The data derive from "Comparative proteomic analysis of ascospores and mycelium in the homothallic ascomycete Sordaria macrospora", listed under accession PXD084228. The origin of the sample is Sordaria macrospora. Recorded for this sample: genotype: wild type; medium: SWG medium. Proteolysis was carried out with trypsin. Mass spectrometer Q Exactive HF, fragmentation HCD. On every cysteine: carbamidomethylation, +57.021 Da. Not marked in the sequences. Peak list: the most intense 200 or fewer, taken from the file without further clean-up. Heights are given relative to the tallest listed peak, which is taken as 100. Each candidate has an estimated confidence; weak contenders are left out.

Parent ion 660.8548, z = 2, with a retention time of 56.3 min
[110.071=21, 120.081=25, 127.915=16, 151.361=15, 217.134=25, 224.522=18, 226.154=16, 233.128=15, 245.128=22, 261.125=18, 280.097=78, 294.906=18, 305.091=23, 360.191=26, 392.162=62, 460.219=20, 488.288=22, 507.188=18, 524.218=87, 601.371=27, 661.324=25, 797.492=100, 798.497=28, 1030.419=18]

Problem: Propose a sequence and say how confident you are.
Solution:
1. KPYVLPVPFM[Oxidation]N (confidence 0.99)

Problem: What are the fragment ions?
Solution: y(2)+ +M[Oxidation]N 280.097; y(4)+ +PF 524.218; b(2)+ +KP 226.154; b(4)+ +YV 488.288; b(5)+ +L 601.371; b(7)+ +PV 797.492; y(4)-CH4SO+ 460.219; y(4)-NH3+ 507.188; internal-PF-CO 217.134; internal-PY-CO 233.128; internal-PF 245.128; internal-PY 261.125; internal-PYV 360.191; internal-PFM[Oxidation] 392.162; immonium F 120.081; b(7)+ iso1 798.497

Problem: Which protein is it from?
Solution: Enolase (SMACR_00379, A0A8S8ZQ61), residues 142 to 152.

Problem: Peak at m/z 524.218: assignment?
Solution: The peak at m/z 524.218 is y(4)+: the last 4 residues (PFMN), charge 1+.